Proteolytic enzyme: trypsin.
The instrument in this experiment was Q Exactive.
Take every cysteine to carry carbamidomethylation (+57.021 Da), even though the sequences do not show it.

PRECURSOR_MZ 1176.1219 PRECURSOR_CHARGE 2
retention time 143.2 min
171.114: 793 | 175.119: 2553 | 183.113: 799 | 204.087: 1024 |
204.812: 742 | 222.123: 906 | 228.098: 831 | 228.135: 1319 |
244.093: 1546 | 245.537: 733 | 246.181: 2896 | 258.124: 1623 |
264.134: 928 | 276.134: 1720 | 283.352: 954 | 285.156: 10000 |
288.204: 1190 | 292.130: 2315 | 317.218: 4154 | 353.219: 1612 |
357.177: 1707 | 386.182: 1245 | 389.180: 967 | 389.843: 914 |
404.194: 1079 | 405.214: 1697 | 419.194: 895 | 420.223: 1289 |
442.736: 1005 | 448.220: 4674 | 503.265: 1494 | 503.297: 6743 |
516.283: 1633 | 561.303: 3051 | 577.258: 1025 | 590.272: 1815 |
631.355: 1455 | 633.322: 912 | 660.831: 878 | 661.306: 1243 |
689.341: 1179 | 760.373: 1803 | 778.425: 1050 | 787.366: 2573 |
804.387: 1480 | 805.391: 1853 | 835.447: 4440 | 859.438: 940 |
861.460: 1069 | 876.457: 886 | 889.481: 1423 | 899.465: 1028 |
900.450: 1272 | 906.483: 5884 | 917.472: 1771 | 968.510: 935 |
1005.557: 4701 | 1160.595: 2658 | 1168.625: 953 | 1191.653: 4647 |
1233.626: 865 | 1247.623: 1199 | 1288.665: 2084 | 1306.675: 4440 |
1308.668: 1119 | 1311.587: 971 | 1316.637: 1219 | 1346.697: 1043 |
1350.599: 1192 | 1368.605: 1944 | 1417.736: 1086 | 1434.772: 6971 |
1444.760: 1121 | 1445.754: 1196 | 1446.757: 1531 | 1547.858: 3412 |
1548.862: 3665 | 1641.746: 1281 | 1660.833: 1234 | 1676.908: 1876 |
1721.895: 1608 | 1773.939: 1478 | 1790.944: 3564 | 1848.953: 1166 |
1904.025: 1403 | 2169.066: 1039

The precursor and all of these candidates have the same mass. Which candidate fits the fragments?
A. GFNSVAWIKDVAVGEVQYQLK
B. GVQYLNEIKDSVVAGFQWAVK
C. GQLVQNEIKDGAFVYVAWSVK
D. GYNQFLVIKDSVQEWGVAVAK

B, i.e. GVQYLNEIKDSVVAGFQWAVK. Count the b and y ions that match: 2 for A, 25 for B, 1 for C and 3 for D.

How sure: 0.99
Peak assignments: b3+ at 285.156; y13+ at 1434.772; y4+ at 503.297; y8+ at 906.483; y9+ at 1005.557; b4+ at 448.220; y11+ at 1191.653; y7+ at 835.447; y12+ at 1306.675; y3+ at 317.218; y14+ 13C at 1548.862; y16+ at 1790.944; y14+ at 1547.858; b5+ at 561.303; y2+ at 246.181; b10+ at 1160.595; b7-NH3+ at 787.366; int. QY at 292.130; y12-H2O+ at 1288.665; y15+ at 1676.908; b8+ at 917.472; int. FQ at 276.134; int. LNE at 357.177; int. QYL at 405.214; int. WA at 258.124; int. NE at 244.093; b13+ 13C at 1446.757; b7+ at 804.387; y5+ at 631.355; a8+ at 889.481; y17+ at 1904.025; int. VQ at 228.135; a4+ at 420.223; b8-NH3+ at 900.450; int. QWA at 386.182; b11+ at 1247.623; b13+ at 1445.754; b17+ at 1848.953; y13-NH3+ at 1417.736; int. AGFQ at 404.194; y6+ at 778.425; b12+ at 1346.697; b8-H2O+ at 899.465; int. QY-CO at 264.134; int. VA at 171.114